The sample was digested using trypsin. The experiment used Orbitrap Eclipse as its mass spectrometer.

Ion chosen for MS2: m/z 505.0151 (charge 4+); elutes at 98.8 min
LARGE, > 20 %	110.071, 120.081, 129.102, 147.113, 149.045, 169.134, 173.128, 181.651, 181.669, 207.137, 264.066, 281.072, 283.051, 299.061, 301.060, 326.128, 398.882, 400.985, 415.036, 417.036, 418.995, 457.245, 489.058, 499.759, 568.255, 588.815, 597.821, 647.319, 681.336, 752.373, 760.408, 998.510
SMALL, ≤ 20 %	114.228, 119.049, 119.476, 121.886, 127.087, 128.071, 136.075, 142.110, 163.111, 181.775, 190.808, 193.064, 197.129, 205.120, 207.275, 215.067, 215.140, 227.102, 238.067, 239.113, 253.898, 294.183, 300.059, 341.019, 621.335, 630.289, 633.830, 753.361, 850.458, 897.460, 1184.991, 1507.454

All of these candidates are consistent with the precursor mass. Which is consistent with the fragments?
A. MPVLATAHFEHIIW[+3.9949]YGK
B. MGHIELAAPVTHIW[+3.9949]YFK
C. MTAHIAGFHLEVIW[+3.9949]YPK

Best fit: B

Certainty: 90%
Fragment assignments:
mz,ion
110.071,H immonium
120.081,F immonium
129.102,y1-H2O+
136.075,Y immonium
147.113,y1+
294.183,y2+
326.128,b3+
398.882,y9+++
457.245,y3+
499.759,y7++
568.255,b5+
588.815,y9-H2O++
597.821,y9++
630.289,y4-NH3+
647.319,y4+
681.336,b6+
752.373,b7+
760.408,y5+
897.460,y6+
998.510,y7+